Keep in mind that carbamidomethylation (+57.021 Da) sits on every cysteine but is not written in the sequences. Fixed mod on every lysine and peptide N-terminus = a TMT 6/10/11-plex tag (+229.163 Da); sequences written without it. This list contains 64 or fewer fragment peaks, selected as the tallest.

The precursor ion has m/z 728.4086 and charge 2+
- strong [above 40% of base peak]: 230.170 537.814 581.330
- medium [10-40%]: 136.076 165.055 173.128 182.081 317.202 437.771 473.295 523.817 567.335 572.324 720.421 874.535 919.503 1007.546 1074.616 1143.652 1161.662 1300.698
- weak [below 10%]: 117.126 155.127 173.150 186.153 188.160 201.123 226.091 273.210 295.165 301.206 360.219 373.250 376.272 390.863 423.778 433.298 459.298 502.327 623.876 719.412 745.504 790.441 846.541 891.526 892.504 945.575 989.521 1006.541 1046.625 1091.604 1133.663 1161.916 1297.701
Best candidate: SKAEAESLY
P(correct): 0.99
Elemental formula: C59[13C]8H108N12[15N]2O21 | Intensity explained: 67% | Cleavages seen: 7 of 8 | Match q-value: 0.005 | Protein: Keratin, type II cytoskeletal 1 (KRT1, P04264) | Measured neutral mass: 1454.803 Da | Peptide ends: one end was not made by the enzyme | Residues the ladder does not order: K2-A3
Ion assignments: 136.076 [imm(Y)], 173.128 [internal SL-CO], 182.081 [y1], 201.123 [internal SL], 230.170 [cleaved tag], 295.165 [y2], 317.202 [b1], 437.771 [b4^2], 473.295 [b5^2], 537.814 [b6^2], 572.324 [b7-H2O^2], 581.330 [b7^2], 719.412 [parent-H2O^2], 745.504 [b3], 846.541 [a4], 874.535 [b4], 945.575 [b5], 1046.625 [a6], 1074.616 [b6], 1133.663 [a7], 1143.652 [b7-H2O], 1161.662 [b7]

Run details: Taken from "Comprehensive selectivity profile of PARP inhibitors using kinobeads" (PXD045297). The biological source of the sample is Homo sapiens. Experimental condition: material: lysate mix of HEK293, K-562, HepG2 cells and placenta; method: kinobeads pull-down, TMT labelled. The digesting enzyme was trypsin.